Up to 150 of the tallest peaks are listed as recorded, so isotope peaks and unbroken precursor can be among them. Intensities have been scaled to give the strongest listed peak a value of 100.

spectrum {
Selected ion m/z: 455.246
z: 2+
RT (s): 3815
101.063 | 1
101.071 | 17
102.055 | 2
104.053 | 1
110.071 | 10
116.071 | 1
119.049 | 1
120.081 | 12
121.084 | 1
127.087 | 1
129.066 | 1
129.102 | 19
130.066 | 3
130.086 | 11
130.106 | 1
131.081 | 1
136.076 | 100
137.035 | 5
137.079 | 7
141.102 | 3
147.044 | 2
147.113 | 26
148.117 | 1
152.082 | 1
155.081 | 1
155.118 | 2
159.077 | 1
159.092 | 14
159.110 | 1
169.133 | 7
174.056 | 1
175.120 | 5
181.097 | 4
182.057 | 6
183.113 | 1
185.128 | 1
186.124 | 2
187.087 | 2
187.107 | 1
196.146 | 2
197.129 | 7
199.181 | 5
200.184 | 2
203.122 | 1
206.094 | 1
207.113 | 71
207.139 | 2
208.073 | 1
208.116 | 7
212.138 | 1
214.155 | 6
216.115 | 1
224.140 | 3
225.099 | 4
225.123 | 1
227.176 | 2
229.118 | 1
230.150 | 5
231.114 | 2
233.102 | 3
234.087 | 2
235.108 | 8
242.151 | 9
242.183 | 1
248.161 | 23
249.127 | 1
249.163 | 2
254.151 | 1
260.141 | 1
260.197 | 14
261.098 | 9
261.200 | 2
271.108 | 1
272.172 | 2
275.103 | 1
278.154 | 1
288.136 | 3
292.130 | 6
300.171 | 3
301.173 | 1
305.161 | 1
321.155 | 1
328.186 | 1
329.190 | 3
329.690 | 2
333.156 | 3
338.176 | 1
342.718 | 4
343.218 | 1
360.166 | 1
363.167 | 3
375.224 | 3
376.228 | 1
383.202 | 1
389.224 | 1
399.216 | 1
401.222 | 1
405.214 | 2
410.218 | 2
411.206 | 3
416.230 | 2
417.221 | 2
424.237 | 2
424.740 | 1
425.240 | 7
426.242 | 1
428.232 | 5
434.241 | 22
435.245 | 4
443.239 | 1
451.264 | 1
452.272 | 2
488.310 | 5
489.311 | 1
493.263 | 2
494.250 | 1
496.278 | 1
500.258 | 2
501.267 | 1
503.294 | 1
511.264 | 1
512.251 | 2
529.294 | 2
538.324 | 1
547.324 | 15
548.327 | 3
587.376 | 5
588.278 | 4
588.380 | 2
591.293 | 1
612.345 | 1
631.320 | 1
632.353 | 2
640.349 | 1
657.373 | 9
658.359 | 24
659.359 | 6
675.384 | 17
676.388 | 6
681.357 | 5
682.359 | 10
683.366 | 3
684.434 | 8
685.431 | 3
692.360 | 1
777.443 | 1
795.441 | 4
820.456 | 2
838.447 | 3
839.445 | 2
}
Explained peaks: y1 +K (147.113), y2 +T (248.161), y3 +W (434.241), y4 +L (547.324), y5 +Q (675.384), y6 +Y (838.447), b2 +AY (235.108), b3 +Q (363.167), y1-18 (129.102), y1-17 (130.086), y2-18 (230.150), y3-18 (416.230), y5-18 (657.373), y5-17 (658.359), y5-18^2+ (329.190), a2 (207.113), int(QL-28) (214.155), int(QL) (242.151), int(WT-28) (260.141), int(WT) (288.136), int(YQ) (292.130), int(LW) (300.171), int(LWT) (401.222), int(YQL) (405.214), int(QLW) (428.232), int(YQLW) (591.293), imm Q (101.071), imm Y (136.076), imm W (159.092), y1-18 iso1 (130.106), imm Y iso1 (137.079), y1 iso1 (148.117), a2 iso1 (208.116), y2 iso1 (249.163), int(LW) iso1 (301.173), y5-18^2+ iso1 (329.690), y3 iso1 (435.245), y4 iso1 (548.327), y5-17 iso1 (659.359), y5 iso1 (676.388), y6 iso1 (839.445)
Ranking:
1) AYQLWTK, confident
Molecular formula: C44H64N10O11; Explained intensity: 63%; Backbone bonds with an ion: 6 of 6; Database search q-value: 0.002; Neutral mass: 908.477 Da; Order not fixed by the main ion series: none

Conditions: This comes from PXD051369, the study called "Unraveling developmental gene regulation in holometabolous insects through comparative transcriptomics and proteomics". Origin (species): Bombyx mori. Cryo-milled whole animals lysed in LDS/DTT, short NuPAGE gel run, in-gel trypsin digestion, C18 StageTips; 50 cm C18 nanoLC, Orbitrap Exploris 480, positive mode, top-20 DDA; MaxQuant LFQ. The sample: material: whole animal; time: egg, freshly laid (white); stage: egg. Enzyme: trypsin. These are HCD spectra acquired on Orbitrap Exploris 480.